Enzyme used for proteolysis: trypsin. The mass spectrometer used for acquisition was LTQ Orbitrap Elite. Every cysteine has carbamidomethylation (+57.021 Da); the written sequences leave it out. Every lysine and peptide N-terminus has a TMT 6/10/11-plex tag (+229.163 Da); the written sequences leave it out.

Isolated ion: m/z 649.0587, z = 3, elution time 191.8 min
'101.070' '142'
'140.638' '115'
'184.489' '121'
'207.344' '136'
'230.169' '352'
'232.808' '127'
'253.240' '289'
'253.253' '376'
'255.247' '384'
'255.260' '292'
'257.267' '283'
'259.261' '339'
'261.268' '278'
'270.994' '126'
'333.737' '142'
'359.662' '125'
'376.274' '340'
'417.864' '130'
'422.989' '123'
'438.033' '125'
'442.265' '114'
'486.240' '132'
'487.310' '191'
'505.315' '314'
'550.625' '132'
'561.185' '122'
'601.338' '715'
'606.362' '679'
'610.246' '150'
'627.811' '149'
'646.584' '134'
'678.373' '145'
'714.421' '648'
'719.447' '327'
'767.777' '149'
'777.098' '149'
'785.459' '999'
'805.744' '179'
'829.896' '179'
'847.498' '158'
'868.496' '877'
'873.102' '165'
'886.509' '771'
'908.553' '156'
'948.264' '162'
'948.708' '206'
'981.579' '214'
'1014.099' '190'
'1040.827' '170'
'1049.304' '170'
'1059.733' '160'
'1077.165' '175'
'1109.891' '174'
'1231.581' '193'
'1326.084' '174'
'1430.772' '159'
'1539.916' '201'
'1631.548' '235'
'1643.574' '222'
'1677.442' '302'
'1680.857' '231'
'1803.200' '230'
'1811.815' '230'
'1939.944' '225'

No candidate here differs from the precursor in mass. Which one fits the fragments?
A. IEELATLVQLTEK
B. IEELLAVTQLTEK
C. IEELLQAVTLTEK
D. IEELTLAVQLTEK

The answer is A. b and y ions with a match: 9 for A, 7 for B, 6 for C and 7 for D.

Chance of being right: 99%
Peak annotations: immonium Q at 101.070, intact tag at 230.169, y1 at 376.274, int TLVQ at 442.265, y2-H2O at 487.310, y2 at 505.315, b3 at 601.338, y3 at 606.362, b4 at 714.421, y4 at 719.447, b5 at 785.459, y5 at 847.498, b6-H2O at 868.496, b6 at 886.509, b7-H2O at 981.579